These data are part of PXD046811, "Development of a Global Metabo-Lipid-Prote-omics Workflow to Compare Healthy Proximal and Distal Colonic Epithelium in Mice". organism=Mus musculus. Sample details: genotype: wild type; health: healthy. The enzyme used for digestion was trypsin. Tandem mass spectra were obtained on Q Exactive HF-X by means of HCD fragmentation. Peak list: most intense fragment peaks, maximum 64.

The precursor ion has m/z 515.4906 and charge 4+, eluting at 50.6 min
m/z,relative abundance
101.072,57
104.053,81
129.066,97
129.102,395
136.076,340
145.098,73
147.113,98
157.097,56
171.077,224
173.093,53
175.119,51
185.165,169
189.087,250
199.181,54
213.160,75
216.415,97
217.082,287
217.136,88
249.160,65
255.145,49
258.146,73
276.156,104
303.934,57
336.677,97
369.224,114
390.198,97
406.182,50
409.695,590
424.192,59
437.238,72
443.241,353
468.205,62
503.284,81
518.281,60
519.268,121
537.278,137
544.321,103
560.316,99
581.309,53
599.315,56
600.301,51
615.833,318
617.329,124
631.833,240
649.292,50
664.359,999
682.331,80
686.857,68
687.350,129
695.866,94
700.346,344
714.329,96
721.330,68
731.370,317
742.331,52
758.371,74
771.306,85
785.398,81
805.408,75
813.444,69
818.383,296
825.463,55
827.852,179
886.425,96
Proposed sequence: IYKLDDSSC[+57.0215]PRPEC[+57.0215]YR (0.90)
Error: +1.6 ppm; Intensity explained: 22%; Bonds covered: 4 of 15; From protein: Eukaryotic translation initiation factor 2 subunit 3, Y-linked (Eif2s3y, Q9Z0N2); Location: 88-103
Fragment assignments: 136.076 immonium Y; 175.119 y1; 249.160 a2; 409.695 b7-NH3 2+; 649.292 y15 3+; 731.370 b6-NH3; 771.306 y12 2+; 818.383 b7-NH3; 827.852 y13 2+